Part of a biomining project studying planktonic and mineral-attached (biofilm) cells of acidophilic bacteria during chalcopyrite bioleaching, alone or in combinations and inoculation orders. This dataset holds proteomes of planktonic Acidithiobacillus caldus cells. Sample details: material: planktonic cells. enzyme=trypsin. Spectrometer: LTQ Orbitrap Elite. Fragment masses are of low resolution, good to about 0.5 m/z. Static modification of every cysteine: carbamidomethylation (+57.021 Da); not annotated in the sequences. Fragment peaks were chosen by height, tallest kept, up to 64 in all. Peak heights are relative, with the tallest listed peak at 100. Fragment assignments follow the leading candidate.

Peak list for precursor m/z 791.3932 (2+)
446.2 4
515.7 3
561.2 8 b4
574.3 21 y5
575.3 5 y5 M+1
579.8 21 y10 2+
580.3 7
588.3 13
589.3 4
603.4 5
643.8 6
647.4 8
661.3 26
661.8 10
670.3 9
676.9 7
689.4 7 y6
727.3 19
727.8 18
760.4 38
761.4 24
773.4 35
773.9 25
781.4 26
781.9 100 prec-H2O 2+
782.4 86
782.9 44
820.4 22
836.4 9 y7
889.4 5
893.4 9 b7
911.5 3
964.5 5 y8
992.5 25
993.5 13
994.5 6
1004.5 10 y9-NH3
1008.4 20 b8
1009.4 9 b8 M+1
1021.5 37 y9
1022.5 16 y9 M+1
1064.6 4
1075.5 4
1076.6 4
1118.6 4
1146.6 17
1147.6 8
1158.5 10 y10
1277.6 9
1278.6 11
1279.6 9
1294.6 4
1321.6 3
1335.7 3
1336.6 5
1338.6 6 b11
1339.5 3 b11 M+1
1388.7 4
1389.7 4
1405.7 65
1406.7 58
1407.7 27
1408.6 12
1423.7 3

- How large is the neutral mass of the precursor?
  (m/z − 1.00728) × 2 = 1580.772 Da.

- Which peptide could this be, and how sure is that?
  LFYHGQFDSSRPK
Posterior probability: 0.99
Lower-ranked matches: n/a

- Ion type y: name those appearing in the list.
  y5, y6, y7, y8, y9 and y10.

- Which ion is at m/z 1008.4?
  The signal at m/z 1008.4 is annotated b8: the first 8 residues (LFYHGQFD), charge 1+.